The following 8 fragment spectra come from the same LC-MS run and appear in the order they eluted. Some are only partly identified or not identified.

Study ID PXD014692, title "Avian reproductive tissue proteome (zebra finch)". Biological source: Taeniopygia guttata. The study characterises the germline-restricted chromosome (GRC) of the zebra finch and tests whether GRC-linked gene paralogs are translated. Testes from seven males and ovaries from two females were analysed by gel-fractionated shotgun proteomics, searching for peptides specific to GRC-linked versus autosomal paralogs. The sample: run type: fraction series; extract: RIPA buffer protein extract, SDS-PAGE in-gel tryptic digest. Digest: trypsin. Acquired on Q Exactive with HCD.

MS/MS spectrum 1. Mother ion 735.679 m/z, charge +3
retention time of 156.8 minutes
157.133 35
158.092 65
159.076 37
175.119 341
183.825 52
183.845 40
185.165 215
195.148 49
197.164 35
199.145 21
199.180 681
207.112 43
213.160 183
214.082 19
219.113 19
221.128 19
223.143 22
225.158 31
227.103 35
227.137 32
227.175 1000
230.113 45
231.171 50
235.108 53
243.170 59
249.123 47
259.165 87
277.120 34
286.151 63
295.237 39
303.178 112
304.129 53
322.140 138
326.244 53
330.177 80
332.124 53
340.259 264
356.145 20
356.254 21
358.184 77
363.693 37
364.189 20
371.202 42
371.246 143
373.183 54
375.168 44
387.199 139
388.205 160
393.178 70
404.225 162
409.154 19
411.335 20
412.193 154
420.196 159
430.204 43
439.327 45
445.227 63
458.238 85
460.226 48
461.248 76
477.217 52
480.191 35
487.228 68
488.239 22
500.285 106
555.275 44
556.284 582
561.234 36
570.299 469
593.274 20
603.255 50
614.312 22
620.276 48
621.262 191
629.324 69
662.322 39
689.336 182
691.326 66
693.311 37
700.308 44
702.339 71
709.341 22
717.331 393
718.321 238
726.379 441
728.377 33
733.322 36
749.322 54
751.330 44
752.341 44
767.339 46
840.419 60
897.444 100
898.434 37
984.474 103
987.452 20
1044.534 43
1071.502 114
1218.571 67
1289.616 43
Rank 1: SAYALC[+57.0215]TFAFSSGNPEEPVR via the M+2 peak
Reliability: 99%
Formula: C97H143N25O32S | Theoretical neutral mass: 2202.0052 Da | Matched intensity: 20% | Source protein: Inosine triphosphate pyrophosphatase (ITPA, B5FZM9) | Residues whose order the peaks leave open: S1-A2, L5-T7, E17-V19
Marked peaks: y1-NH3 = 158.092 | b2 = 159.076 | y1 = 175.119 | b3-H2O = 304.129 | b3 = 322.140 | internal PEE = 356.145 | y6++ = 363.693 | b4-H2O = 375.168 | b4 = 393.178 | internal C[+57.0215]TF = 409.154 | internal C[+57.0215]TFA = 480.191 | y4 = 500.285 | y5 = 629.324 | y6 = 726.379 | b7-H2O = 749.322 | b7 = 767.339 | y7 = 840.419 | y8 = 897.444 | y9 = 984.474 | y10 = 1071.502 | y11 = 1218.571 | y12 = 1289.616

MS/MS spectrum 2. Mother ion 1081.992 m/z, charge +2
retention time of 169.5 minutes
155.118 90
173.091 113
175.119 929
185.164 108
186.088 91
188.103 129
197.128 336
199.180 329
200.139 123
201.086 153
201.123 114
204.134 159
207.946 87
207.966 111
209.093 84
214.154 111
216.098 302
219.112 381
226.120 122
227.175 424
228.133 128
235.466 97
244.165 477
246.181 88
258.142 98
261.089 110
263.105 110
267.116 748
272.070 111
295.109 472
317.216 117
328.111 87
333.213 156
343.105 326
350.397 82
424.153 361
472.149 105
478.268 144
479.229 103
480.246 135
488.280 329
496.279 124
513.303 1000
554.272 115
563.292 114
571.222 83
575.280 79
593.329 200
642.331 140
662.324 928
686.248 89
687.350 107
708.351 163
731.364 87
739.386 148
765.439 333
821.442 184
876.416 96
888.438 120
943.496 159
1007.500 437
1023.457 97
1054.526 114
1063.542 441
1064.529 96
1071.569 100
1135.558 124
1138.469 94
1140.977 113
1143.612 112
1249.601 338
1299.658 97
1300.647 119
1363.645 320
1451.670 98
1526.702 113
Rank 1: YMEFDLNNQGEIDLM[+15.9949]SVK via the M+1 peak
Reliability: 99%
Formula: C93H144N22O33S2 | Theoretical neutral mass: 2160.9708 Da | Matched intensity: 25% | Source protein: Allograft inflammatory factor 1 like (AIF1L, H0Z309) | Residues whose order the peaks leave open: Y1-M2, G10-E11, V17-K18
Marked peaks: y2 = 246.181 | a2 = 267.116 | b2 = 295.109 | y3 = 333.213 | b3 = 424.153 | y4 = 480.246 | b4 = 571.222 | y5 = 593.329 | b5 = 686.248 | y6 = 708.351 | y7 = 821.442 | y9 = 1007.500 | y10-CH4SO = 1071.569 | y10 = 1135.558 | y11 = 1249.601 | y12 = 1363.645

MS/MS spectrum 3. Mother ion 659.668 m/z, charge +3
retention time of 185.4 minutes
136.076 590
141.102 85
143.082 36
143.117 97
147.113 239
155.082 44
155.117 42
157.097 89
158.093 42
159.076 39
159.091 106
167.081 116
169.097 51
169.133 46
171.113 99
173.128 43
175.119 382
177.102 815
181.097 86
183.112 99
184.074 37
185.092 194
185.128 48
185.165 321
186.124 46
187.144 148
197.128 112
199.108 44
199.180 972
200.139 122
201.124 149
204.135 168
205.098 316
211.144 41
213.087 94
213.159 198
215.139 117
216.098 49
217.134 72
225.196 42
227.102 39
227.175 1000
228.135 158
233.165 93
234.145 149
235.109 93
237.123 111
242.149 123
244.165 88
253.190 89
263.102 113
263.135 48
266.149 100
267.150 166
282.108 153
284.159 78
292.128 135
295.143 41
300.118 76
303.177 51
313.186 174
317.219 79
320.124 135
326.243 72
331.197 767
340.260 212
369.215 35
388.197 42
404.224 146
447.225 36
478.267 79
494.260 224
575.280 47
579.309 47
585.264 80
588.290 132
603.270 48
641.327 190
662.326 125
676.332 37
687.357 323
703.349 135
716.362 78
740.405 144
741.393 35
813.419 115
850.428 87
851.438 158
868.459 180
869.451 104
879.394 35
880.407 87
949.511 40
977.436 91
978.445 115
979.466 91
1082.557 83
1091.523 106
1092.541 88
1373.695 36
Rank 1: GFDPSVYQTIQVFYPSK via the M+1 peak
Reliability: 99%
Formula: C94H134N20O27 | Theoretical neutral mass: 1974.9727 Da | Matched intensity: 39% | Source protein: Prolyl endopeptidase (PREP, H0ZPP8) | Residues whose order the peaks leave open: G1-F2, P4-V6, Y7-I10
Marked peaks: Y immonium = 136.076 | y1 = 147.113 | y3-H2O++ = 157.097 | a2 = 177.102 | b2 = 205.098 | y2 = 234.145 | internal PSV-H2O = 266.149 | internal DPS-H2O = 282.108 | internal PSV = 284.159 | a3 = 292.128 | internal DPS = 300.118 | y3-H2O = 313.186 | b3 = 320.124 | y3 = 331.197 | internal PSVY = 447.225 | y4 = 494.260 | a6 = 575.280 | b6-H2O = 585.264 | b6 = 603.270 | y5 = 641.327 | internal PSVYQT = 676.332 | y11++ = 687.357 | y6 = 740.405 | y7-NH3 = 851.438 | y7 = 868.459 | b9-H2O = 977.436 | b9-H2O 13C = 978.445 | y11 = 1373.695

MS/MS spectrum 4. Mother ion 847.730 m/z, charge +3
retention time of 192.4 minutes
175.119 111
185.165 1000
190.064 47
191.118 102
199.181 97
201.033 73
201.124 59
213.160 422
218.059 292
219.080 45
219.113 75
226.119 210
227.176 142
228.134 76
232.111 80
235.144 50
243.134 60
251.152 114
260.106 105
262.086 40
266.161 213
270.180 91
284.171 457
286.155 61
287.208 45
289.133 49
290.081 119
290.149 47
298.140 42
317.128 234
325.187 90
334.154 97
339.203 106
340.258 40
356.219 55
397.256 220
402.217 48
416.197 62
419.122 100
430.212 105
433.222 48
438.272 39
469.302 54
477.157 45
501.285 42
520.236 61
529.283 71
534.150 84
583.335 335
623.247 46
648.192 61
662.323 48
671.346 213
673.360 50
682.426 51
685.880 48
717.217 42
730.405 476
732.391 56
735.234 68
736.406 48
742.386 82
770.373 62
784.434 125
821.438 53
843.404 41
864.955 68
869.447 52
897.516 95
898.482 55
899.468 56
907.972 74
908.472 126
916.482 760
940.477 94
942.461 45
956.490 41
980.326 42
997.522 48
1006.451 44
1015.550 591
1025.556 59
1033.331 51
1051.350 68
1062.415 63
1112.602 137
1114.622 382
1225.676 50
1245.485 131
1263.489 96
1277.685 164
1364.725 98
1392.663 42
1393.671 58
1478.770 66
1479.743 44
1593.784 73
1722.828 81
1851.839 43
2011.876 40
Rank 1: IVGC[+57.0215]VC[+57.0215]EEDNSYVVWFWLHK via the M+1 peak
Reliability: 99%
Formula: C117H166N28O32S2 | Theoretical neutral mass: 2539.1664 Da | Matched intensity: 66% | Source protein: Cytochrome c oxidase subunit 5B, mitochondrial (LOC115498214, A0A674GAS3) | Residues whose order the peaks leave open: I1-V2, C6-E7, H19-K20
Marked peaks: a2 = 185.165 | internal GC[+57.0215]-CO = 190.064 | b2 = 213.160 | internal GC[+57.0215] = 218.059 | internal C[+57.0215]V-CO = 232.111 | internal LH = 251.152 | internal C[+57.0215]V = 260.106 | internal C[+57.0215]E-CO = 262.086 | y2-H2O = 266.161 | b3 = 270.180 | y2 = 284.171 | internal VW = 286.155 | internal C[+57.0215]E = 290.081 | internal VGC[+57.0215] = 317.128 | internal WF = 334.154 | y3 = 397.256 | a4 = 402.217 | internal VGC[+57.0215]V = 416.197 | internal C[+57.0215]EE = 419.122 | b4 = 430.212 | internal VWF = 433.222 | internal GC[+57.0215]VC[+57.0215] = 477.157 | a5 = 501.285 | internal WFW = 520.236 | b5 = 529.283 | internal C[+57.0215]EED = 534.150 | y4 = 583.335 | y5 = 730.405 | y6-NH3 = 899.468 | y6 = 916.482 | y15++ = 1006.451 | y7 = 1015.550 | b9 = 1062.415 | y8 = 1114.622 | b11-H2O = 1245.485 | b11 = 1263.489 | y9 = 1277.685 | y10 = 1364.725 | y11 = 1478.770 | y12 = 1593.784 | y13 = 1722.828 | y15 = 2011.876

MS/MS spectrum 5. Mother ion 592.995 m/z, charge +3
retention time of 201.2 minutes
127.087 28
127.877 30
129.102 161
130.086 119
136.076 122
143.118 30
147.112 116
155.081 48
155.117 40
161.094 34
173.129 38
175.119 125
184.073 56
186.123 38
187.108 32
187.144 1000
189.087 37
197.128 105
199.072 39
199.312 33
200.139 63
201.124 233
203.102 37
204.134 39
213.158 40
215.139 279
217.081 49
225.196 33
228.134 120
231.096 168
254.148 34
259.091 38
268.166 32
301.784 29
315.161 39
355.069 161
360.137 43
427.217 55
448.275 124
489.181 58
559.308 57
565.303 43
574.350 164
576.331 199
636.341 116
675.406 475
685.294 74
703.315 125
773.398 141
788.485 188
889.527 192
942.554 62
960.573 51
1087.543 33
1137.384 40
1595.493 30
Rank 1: TLTEEEIATIVQSTLK via the M+1 peak
Reliability: 99%
Formula: C77H134N18O29 | Theoretical neutral mass: 1774.9564 Da | Matched intensity: 68% | Source protein: non-specific serine/threonine protein kinase (STK4, H0Z3U9) | Residues whose order the peaks leave open: T1-L2, T3-E6, S13-L15
Marked peaks: y1-H2O = 129.102 | y1-NH3 = 130.086 | y1 = 147.112 | a2 = 187.144 | internal ST = 189.087 | b2-H2O = 197.128 | internal VQ-CO = 200.139 | internal TE-CO = 203.102 | internal IV = 213.158 | b2 = 215.139 | internal VQ = 228.134 | internal TE = 231.096 | internal EE = 259.091 | internal TEE = 360.137 | b4-H2O = 427.217 | y4 = 448.275 | internal TEEE = 489.181 | y5-NH3 = 559.308 | y5 = 576.331 | y6 = 675.406 | b6-H2O = 685.294 | b6 = 703.315 | y7 = 788.485 | y8 = 889.527 | y9-H2O = 942.554 | y9 = 960.573

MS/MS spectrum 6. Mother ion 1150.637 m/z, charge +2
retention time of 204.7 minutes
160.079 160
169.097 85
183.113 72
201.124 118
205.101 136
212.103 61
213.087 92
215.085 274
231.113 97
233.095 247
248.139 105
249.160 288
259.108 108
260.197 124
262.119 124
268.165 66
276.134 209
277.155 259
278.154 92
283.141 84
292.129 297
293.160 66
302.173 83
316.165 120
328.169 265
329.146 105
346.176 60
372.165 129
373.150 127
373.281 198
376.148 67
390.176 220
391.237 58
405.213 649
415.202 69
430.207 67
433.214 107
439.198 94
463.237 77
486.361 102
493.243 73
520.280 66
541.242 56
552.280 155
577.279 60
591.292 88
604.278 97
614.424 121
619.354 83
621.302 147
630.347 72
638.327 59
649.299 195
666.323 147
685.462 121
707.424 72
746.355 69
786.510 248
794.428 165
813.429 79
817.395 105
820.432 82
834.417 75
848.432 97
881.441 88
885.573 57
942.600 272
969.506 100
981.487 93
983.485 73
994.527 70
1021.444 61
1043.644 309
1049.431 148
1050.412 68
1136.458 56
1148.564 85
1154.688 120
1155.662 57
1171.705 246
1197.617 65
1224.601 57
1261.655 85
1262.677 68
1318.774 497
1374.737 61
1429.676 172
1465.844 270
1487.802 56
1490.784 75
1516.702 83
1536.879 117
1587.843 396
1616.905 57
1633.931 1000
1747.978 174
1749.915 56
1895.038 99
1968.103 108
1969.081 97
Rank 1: LYQFNPAFFQTGVTAQILLK via the M+1 peak
Reliability: 99%
Formula: C111H167N25O28 | Theoretical neutral mass: 2298.2412 Da | Matched intensity: 58% | Residues whose order the peaks leave open: L1-Y2, L19-K20
Marked peaks: internal PA = 169.097 | internal VT-H2O = 183.113 | internal VT = 201.124 | internal NP = 212.103 | internal QF-CO = 248.139 | a2 = 249.160 | y2 = 260.197 | internal FN = 262.119 | internal QF = 276.134 | b2 = 277.155 | internal NPA = 283.141 | internal YQ = 292.129 | internal PAF = 316.165 | y3 = 373.281 | internal QFN = 390.176 | b3 = 405.213 | internal FNPA = 430.207 | internal YQF = 439.198 | internal PAFF = 463.237 | y4 = 486.361 | b4 = 552.280 | internal PAFFQ = 591.292 | y5 = 614.424 | a5 = 638.327 | b5-NH3 = 649.299 | b5 = 666.323 | y6 = 685.462 | b6-NH3 = 746.355 | y7 = 786.510 | b7-NH3 = 817.395 | b7 = 834.417 | y8 = 885.573 | y9 = 942.600 | b8 = 981.487 | y10 = 1043.644 | y11-NH3 = 1154.688 | y11 = 1171.705 | y12 = 1318.774 | y13 = 1465.844 | y14 = 1536.879 | y15-NH3 = 1616.905 | y15 = 1633.931 | y16 = 1747.978 | y17 = 1895.038

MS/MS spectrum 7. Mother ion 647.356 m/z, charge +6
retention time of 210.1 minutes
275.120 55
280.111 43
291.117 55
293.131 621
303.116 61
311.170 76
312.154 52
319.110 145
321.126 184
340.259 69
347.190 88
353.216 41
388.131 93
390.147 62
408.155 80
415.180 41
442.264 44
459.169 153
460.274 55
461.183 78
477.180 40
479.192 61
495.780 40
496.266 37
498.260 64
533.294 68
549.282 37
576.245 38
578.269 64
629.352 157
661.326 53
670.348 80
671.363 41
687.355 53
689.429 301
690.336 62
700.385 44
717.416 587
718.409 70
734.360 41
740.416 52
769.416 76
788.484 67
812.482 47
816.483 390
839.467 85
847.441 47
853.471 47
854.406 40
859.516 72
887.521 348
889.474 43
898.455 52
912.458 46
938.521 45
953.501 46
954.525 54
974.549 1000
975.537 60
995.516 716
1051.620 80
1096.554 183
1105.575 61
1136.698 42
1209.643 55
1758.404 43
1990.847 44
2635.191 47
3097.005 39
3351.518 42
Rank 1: VDPVNFKLLGQC[+57.0215]FLVVVATRN[+0.9840]PSLLTPEVHASLDK via the M+1 peak
Reliability: 50%
Other contenders: VDPVNFKLLGQC[+57.0215]FLVVVATRNPSLLTPEVHASLDK via the M+2 peak, probability 15%; VDPVN[+0.9840]FKLLGQC[+57.0215]FLVVVATRNPSLLTPEVHASLDK via the M+1 peak, probability 15%; something else, probability 20%
Deamidation and a 13C precursor both add about 1 Da.
Marked peaks under the best match: b3 = 312.154 | y9++ = 498.260 | y5 = 533.294 | y6 = 670.348 | y7 = 769.416 | y16++ = 889.474 | y8 = 898.455 | y9 = 995.516 | y10 = 1096.554 | y11 = 1209.643

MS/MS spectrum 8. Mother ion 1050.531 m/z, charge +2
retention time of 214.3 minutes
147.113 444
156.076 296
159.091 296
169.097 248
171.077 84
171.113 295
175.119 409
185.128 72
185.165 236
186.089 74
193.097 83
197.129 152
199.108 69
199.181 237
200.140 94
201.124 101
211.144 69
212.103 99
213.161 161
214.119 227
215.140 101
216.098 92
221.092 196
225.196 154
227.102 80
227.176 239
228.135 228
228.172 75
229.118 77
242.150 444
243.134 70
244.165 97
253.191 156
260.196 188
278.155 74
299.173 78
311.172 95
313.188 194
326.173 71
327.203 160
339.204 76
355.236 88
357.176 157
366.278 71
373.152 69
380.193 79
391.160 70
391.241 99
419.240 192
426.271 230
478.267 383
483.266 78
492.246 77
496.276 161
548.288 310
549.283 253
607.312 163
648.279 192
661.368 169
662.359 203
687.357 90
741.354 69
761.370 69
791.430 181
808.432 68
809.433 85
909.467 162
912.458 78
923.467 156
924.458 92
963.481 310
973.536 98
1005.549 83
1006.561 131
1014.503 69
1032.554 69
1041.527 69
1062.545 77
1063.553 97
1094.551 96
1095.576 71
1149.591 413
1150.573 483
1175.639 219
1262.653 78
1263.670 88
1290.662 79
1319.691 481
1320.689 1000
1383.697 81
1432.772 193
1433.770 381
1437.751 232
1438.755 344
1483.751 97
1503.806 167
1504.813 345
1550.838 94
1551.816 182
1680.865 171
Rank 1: GYTSWAIGLSVGDLAESIMK via the M+2 peak
Reliability: 99%
Formula: C94H148N22O30S | Theoretical neutral mass: 2097.0452 Da | Matched intensity: 38% | Source protein: L-lactate dehydrogenase (LOC100223914, A0A674H468) | Residues whose order the peaks leave open: G1-Y2, T3-W5, G12-D13, L14-A15
Marked peaks: y1 = 147.113 | W immonium = 159.091 | a2 = 193.097 | b2 = 221.092 | internal AIG = 242.150 | y2 = 278.155 | internal AIGL = 355.236 | internal GDLA = 357.176 | b4-H2O = 391.160 | y3 = 391.241 | y4 = 478.267 | y5 = 607.312 | b6-H2O = 648.279 | b7-H2O = 761.370 | y7 = 791.430 | y9 = 963.481 | y10 = 1062.545 | y10 13C = 1063.553 | y11 = 1149.591 | y12 = 1262.653 | y13 = 1319.691 | y13 13C = 1320.689 | y14 = 1432.772 | y14 13C = 1433.770 | y15 = 1503.806 | y15 13C = 1504.813